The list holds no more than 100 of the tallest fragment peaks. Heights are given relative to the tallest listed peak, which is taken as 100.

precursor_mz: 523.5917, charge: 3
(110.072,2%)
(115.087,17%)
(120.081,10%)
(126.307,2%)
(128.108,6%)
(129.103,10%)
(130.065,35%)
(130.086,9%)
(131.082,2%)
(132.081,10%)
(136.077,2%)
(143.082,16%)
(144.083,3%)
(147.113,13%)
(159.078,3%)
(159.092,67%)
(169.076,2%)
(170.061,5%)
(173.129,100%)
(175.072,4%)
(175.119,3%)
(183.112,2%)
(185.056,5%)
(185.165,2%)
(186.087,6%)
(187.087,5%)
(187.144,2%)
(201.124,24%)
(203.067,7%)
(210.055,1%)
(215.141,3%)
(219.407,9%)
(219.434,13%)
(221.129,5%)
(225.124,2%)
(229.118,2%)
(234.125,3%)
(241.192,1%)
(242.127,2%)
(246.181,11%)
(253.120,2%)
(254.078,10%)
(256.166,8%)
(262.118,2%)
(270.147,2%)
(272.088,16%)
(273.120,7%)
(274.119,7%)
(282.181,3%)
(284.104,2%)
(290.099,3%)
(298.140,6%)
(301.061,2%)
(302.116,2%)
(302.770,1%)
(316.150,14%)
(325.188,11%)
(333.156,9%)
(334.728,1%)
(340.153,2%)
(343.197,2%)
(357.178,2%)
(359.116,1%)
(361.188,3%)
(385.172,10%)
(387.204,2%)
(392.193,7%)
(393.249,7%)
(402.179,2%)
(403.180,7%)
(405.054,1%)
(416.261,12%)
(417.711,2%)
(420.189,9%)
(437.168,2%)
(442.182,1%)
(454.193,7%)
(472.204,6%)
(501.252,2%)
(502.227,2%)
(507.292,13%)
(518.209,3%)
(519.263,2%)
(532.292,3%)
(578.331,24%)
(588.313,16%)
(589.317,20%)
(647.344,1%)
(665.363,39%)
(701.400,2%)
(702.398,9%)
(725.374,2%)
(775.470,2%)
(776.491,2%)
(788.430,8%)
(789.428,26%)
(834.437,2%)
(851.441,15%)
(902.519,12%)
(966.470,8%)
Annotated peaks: 147.113 [y1+ +K], 246.181 [y2+ +V], 393.249 [y3+ +F], 507.292 [y4+ +N], 578.331 [y5+ +A], 665.363 [y6+ +S], 851.441 [y7+ +W], 966.470 [y8+ +D], 201.124 [b2+ +SI], 316.150 [b3+ +D], 403.180 [b4+ +S], 129.103 [y1-H2O+], 130.086 [y1-NH3+], 417.711 [y7-NH3++], 183.112 [b2-H2O+], 298.140 [b3-H2O+], 385.172 [b4-H2O+], 472.204 [b5-H2O+], 173.129 [a2+], 175.072 [int SS], 185.056 [int DS-H2O], 186.087 [int AN], 203.067 [int DS], 229.118 [int ID], 234.125 [int NF-CO], 262.118 [int NF], 272.088 [int DSS-H2O], 273.120 [int SAN], 274.119 [int WS], 290.099 [int DSS], 302.116 [int DW], 333.156 [int ANF], 361.188 [int NFV], 420.189 [int SANF], 502.227 [int SLDW], 120.081 [imm F], 159.092 [imm W]
Leading candidate: SIDSSLDWSANFVK
Confidence: 99%
Modified residues: none; Elemental formula: C70H105N17O24; Backbone bonds with an ion: 11 of 13; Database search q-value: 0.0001

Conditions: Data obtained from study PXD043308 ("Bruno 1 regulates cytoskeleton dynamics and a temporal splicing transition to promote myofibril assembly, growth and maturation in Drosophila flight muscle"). The sample was taken from Drosophila melanogaster. Experimental condition: material: flight muscle. The peptides result from digestion with trypsin. Instrument: Q Exactive HF; fragmentation: HCD.